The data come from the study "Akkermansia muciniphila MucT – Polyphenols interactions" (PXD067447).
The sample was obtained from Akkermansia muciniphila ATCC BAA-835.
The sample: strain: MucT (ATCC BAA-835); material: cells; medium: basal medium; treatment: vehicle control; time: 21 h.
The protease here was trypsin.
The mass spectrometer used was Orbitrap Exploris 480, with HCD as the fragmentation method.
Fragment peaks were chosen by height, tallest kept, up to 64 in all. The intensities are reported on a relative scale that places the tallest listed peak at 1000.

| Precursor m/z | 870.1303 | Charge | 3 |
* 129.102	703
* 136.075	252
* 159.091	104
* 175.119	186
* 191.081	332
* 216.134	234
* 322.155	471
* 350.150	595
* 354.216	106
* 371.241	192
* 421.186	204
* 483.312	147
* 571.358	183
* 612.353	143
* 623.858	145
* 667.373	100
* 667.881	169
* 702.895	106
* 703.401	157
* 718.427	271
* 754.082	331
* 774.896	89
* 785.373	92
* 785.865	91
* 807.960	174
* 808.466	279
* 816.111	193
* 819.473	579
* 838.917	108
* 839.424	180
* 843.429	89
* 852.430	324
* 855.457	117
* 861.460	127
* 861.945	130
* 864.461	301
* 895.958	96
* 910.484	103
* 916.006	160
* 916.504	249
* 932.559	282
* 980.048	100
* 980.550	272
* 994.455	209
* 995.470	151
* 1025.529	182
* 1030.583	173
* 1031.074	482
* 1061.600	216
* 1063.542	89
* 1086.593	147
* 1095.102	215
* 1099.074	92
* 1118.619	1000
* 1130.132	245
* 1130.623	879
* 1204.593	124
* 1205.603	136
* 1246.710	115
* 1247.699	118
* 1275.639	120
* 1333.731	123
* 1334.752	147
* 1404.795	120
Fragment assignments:
mz,ion
175.119,y1
371.241,y3
571.358,y5
718.427,y6
819.473,y7
932.559,y8
1061.600,y9
1118.619,y10
1246.710,y11
623.858,y11^2
1333.731,y12
667.373,y12^2
1404.795,y13
702.895,y13^2
807.960,y15^2
916.006,y17^2
980.048,y18^2
1030.583,y19^2
1130.132,y21^2
350.150,b2
421.186,b3
994.455,b8
1204.593,b10
1275.639,b11
838.917,b15^2
354.216,y3-NH3
322.155,a2
864.461,prec-NH3^3
216.134,internal KS
136.075,immonium Y
159.091,immonium W
703.401,y13^2 iso1
808.466,y15^2 iso1
839.424,b15^2 iso1
916.504,y17^2 iso1
1205.603,b10 iso1
Best hit: YWAQTKSEPIASKGEITFSLPVR 99%
Theoretical neutral mass: 2607.3697 Da | Intensity explained: 58% | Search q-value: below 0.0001 | Protein match: Enterotoxin (Amuc_0216, B2UMB0) | Protein positions: 331-353 | Observed mass: 2607.369 Da | Order not fixed by the main ion series: Y1-W2, S7-E8, P9-I10, S19-L20, P21-V22